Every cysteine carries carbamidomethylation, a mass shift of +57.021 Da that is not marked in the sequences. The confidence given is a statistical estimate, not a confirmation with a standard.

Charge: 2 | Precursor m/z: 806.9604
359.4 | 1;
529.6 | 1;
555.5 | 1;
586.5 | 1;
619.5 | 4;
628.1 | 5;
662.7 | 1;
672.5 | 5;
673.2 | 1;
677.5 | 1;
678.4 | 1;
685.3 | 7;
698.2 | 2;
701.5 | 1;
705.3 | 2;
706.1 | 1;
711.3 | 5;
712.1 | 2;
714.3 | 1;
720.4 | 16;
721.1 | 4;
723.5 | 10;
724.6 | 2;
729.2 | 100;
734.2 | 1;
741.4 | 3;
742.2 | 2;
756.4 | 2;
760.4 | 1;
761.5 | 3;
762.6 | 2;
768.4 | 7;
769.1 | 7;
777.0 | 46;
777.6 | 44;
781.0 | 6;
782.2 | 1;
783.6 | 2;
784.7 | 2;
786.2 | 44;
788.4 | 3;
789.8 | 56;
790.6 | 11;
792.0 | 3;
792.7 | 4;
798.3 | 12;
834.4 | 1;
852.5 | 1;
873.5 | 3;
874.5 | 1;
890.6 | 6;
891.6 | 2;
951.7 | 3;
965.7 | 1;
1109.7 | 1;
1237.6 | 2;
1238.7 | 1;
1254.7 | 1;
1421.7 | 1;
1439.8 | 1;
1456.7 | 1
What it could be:
* RIHVRVEHVQPSR [near certain, 99%]
Modified residues: none; Molecular formula: C69H117N27O18; Error: -0.5 ppm; Matched intensity: 36%; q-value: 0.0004; Observed mass: 1611.906 Da; Order not shown by the fragments: H3-R5, H8-Q10, P11-R13
Matched peaks:
| m/z | ion |
|---|---|
| 628.1 | b10++ |
| 672.5 | y11++ |
| 720.4 | b12++ or y12-H2O++ |
| 723.5 | y6 |
| 724.6 | y6 isotope |
| 729.2 | y12++ |
| 761.5 | b6 |
| 762.6 | b6 isotope |
| 798.3 | parent-H2O++ |
| 873.5 | b7-NH3 |
| 874.5 | b7-NH3 isotope |
| 890.6 | b7 |
| 891.6 | b7 isotope |
| 951.7 | y8 |

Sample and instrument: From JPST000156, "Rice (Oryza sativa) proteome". Source organism: Oryza sativa. Protein cleavage by trypsin. Tandem mass spectra were obtained on LTQ Orbitrap. Fragment masses are of low resolution, good to about 0.5 m/z.